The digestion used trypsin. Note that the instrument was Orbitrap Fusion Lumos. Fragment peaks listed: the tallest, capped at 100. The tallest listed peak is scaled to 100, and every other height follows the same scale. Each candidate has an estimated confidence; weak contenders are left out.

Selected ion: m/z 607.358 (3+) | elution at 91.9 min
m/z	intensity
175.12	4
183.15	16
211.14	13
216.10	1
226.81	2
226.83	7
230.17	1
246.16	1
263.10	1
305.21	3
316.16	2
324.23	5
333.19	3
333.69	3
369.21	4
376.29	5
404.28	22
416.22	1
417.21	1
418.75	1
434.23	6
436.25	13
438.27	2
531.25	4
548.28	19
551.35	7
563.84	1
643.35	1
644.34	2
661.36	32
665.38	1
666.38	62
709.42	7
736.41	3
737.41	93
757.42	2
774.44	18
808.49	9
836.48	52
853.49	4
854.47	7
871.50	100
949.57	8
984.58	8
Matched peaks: 175.12 [y1]; 246.16 [y2]; 333.19 [y3]; 434.23 [y4]; 548.28 [y5]; 661.36 [y6]; 774.44 [y7]; 871.50 [y8]; 436.25 [y8^2]; 984.58 [y9]; 404.28 [b1]; 551.35 [b2]; 666.38 [b3]; 737.41 [b4]; 836.48 [b5]; 949.57 [b6]; 316.16 [y3-NH3]; 416.22 [y4-H2O]; 417.21 [y4-NH3]; 531.25 [y5-NH3]; 643.35 [y6-H2O]; 644.34 [y6-NH3]; 757.42 [y7-NH3]; 853.49 [y8-H2O]; 854.47 [y8-NH3]; 376.29 [a1]; 709.42 [a4]; 808.49 [a5]; 183.15 [int(LP-CO)]; 211.14 [int(LP)]; 216.10 [int(NT)]; 263.10 [int(FD)]; 324.23 [int(LPL)]; 438.27 [int(PLLN)]; 305.21 [tag ion]
First choice: [+304.2071]-VFDAVLPLLNTSAR
Estimated confidence: 99%
Alternative assignments: none found
Formula: C77[13C]7H139N19[15N]2O23
Share of listed intensity explained: 96%
Backbone bonds with an ion: 13 of 13
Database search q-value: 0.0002
Neutral mass: 1819.052 Da
Order not shown by the fragments: none